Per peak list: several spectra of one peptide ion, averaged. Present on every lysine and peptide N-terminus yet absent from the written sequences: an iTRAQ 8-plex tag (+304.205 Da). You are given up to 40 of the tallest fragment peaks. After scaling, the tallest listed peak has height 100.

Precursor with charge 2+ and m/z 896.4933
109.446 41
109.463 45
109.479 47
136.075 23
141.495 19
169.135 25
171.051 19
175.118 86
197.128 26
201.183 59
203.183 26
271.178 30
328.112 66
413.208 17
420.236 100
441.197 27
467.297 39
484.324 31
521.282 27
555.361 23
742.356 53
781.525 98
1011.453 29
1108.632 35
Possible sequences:
1. DTYPDDLLAPVLR (0.99)
Mods: only the fixed ones
Chemical formula: C74[13C]7H130N19[15N]O25
Calculated monoisotopic mass: 1790.9721 Da
Intensity explained: 67%
Cleavages seen: 7 of 12
Protein: 3-ketoacyl-CoA thiolase 2, peroxisomal (PED1, Q56WD9)
Location: 72-84
Protein's organism: Arabidopsis thaliana
Interpreted peaks: 136.075 is immonium Y | 169.135 is internal-PV-CO | 175.118 is y1 | 197.128 is internal-PV | 271.178 is y2-NH3 | 328.112 is internal-PDD | 420.236 is b1 | 441.197 is internal-PDDL | 467.297 is y4-NH3 | 484.324 is y4 | 521.282 is b2 | 555.361 is y5 | 781.525 is y7 | 1011.453 is b6 | 1108.632 is y10

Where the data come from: Sample from Arabidopsis thaliana. Method used for fragmentation: HCD.